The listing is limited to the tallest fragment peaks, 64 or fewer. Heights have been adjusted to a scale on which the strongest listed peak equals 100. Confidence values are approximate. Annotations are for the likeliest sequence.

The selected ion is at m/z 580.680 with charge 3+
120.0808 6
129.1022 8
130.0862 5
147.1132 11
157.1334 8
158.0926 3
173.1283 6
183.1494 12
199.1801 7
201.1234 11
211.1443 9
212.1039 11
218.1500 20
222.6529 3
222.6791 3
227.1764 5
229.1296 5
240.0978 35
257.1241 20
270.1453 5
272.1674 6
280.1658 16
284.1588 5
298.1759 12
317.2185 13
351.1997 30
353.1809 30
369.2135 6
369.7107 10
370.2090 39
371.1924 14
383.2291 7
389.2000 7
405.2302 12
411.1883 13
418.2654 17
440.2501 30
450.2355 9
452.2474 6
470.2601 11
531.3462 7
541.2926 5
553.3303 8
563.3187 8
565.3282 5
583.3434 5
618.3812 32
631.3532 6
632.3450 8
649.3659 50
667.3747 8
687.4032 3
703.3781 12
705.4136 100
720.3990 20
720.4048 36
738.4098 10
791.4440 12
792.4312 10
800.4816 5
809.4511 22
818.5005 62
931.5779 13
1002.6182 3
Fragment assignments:
129.1022 y1-H2O
130.0862 y1-NH3
147.1132 y1
158.0926 a1
183.1494 int. LP-CO
199.1801 int. LL-CO
201.1234 y2-NH3
211.1443 int. LP
218.1500 y2
227.1764 int. LL
229.1296 a2
240.0978 b2-NH3
257.1241 b2
280.1658 int. PLS-H2O
298.1759 int. PLS
317.2185 y3
353.1809 b3-NH3
369.2135 int. PLSA
370.2090 b3
389.2000 int. SSLT
418.2654 y4
440.2501 int. PLSAA
450.2355 b4-NH3
531.3462 y5
553.3303 int. PLSAAL
563.3187 b5-NH3
618.3812 y6
649.3659 b6-H2O
667.3747 b6
687.4032 y7-H2O
705.4136 y7
720.4048 b7-H2O
738.4098 b7
791.4440 b8-H2O
792.4312 b8-NH3
800.4816 y8-H2O
809.4511 b8
818.5005 y8
931.5779 y9
1002.6182 y10
Peptide call: [+57.0215]-QALPLSAALLSSLTVAK
Certainty: leaning, 65%
Precursor neutral mass: 1739.018 Da

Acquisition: Species sampled: Verticillium dahliae JR2. The sample: strain: JR2; material: mycelium; medium: simulated xylem medium; time: 2 days; extract: GFP pull-down eluate. Proteins were cut into peptides with trypsin. Acquisition instrument: Q Exactive HF. Where isotope peaks gave a fragment's charge, it was converted to its singly charged m/z.